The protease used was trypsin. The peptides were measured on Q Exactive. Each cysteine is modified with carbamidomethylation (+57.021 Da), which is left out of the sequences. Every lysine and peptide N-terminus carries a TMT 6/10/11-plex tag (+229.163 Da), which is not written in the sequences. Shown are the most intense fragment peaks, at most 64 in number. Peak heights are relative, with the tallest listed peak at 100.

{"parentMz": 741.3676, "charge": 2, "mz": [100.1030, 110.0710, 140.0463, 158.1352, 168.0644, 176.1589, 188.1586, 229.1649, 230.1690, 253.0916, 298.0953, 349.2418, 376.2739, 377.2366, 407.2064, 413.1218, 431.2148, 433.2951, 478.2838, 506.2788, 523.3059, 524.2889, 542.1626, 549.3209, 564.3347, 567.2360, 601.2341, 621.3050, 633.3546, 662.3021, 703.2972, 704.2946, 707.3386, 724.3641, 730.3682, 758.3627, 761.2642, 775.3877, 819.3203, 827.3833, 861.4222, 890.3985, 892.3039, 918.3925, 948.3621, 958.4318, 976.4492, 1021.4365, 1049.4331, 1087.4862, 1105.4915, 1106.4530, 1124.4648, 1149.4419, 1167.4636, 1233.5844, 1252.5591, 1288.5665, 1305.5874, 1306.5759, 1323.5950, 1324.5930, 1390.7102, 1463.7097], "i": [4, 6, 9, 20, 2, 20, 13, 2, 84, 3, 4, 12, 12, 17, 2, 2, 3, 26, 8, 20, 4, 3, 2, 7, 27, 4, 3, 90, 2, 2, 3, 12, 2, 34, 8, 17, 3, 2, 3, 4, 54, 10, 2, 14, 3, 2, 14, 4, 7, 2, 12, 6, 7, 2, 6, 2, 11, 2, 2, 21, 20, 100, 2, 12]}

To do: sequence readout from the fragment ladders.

Neutral precursor mass: 1480.721 Da, from m/z 741.3676 at charge 2+.

y series (read from the C-terminus; start 19.018, water plus a proton):
y1 376.2739: +357.2561 = K(+229.16)
y2 433.2951: +57.0212 = G
y3 564.3347: +131.0396 = M
y4 724.3641: +160.0294 = C(+57.02)
y5 861.4222: +137.0581 = H
y6 976.4492: +115.0270 = D
y7 1105.4915: +129.0423 = E
Subtract the last y ion from the whole peptide (MH+): 376.24 = F with the terminal +229.16

b ions read from the N-terminal end; the starting point is a proton (1.007):
b1 377.2366: +376.2293 = F with the terminal +229.16
b2 506.2788: +129.0422 = E
b3 621.3050: +115.0262 = D
b4 758.3627: +137.0577 = H
b5 918.3925: +160.0298 = C(+57.02)
b6 1049.4331: +131.0406 = M
b7 1106.4530: +57.0199 = G
Last b ion to MH+ minus water: 357.26 = K(+229.16)

We match the spectrum to FEDHCMGK, calculated mass 1480.721 Da.

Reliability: 0.99
Peak annotations: 110.0710 (Imm-H), 230.1690 (tag ion), 253.0916 (internal DH), 298.0953 (internal HC), 349.2418 (a1), 376.2739 (y1), 377.2366 (b1), 413.1218 (internal DHC), 431.2148 (y5++), 433.2951 (y2), 478.2838 (a2), 506.2788 (b2), 542.1626 (internal EDHC), 564.3347 (y3), 621.3050 (b3), 707.3386 (y4-NH3), 724.3641 (y4), 730.3682 (a4), 758.3627 (b4), 861.4222 (y5), 890.3985 (a5), 918.3925 (b5), 958.4318 (y6-H2O), 976.4492 (y6), 1021.4365 (a6), 1049.4331 (b6), 1087.4862 (y7-H2O), 1105.4915 (y7), 1106.4530 (b7)